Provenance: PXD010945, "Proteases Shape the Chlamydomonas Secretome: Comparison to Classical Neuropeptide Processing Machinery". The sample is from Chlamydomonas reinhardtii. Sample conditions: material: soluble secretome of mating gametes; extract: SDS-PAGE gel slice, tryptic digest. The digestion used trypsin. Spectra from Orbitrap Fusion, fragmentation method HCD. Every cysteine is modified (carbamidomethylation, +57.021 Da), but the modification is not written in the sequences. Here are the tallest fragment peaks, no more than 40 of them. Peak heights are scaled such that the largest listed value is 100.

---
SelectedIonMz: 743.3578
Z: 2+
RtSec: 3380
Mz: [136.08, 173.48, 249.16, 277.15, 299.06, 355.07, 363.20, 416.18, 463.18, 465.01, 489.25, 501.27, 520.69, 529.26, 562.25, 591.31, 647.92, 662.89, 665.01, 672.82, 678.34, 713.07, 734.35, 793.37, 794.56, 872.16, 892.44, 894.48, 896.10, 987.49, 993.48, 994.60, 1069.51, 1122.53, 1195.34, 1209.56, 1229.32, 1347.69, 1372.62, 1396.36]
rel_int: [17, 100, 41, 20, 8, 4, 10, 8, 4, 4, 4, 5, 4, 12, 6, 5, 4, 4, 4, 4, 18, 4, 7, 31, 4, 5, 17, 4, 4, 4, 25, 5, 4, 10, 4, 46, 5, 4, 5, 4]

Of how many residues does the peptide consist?
13 residues in total.

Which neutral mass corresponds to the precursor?
1484.701 Da, found by subtracting 1.00728 from the m/z and multiplying the difference by 2.

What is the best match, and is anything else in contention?
IYSETVDSIDTSR
ID confidence: 99%

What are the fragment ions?
363.20 = y3, 591.31 = y5, 678.34 = y6, 793.37 = y7, 892.44 = y8, 993.48 = y9, 1122.53 = y10, 1209.56 = y11, 1372.62 = y12, 277.15 = b2, 249.16 = a2, 734.35 = parent-H2O^2, 136.08 = imm(Y)

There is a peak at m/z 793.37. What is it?
At m/z 793.37 the ion is y7, which denotes the last 7 residues (DSIDTSR), charge 1+.

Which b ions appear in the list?
b2.

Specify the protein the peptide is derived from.
Thioredoxin reductase (CHLRE_07g355600v5, A0A2K3DLM9), residues 85 to 97.

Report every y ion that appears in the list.
y3, y5, y6, y7, y8, y9, y10, y11 and y12.